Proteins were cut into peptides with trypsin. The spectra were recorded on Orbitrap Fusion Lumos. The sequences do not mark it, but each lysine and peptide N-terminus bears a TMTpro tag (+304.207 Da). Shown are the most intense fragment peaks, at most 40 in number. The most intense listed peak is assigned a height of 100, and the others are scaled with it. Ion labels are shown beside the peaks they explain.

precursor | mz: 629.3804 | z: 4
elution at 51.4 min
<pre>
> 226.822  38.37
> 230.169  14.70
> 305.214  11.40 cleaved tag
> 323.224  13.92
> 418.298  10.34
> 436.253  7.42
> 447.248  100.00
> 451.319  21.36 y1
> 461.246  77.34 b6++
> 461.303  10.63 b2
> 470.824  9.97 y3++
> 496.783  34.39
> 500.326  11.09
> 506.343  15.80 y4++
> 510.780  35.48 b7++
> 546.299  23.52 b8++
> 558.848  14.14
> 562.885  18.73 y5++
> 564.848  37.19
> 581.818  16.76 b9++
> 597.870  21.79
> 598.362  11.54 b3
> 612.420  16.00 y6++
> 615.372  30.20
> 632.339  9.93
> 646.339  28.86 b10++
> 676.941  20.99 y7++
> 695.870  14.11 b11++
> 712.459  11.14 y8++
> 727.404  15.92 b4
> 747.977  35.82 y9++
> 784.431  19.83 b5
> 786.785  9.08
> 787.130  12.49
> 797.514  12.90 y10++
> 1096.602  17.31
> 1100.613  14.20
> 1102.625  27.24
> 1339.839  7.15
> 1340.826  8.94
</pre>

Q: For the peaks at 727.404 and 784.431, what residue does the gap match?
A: Difference 57.027, in line with glycine (G) (residue mass 57.021).

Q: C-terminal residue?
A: K, that is, lysine.

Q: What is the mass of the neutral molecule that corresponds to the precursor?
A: 2513.492 Da, found by subtracting 1.00728 from the m/z and multiplying the difference by 4.

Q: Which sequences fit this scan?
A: GVHEGHVAAEVIAGKK (confidence 99%)

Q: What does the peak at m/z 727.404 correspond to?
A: That peak, m/z 727.404, is b4: the first 4 residues (GVHE), charge 1+.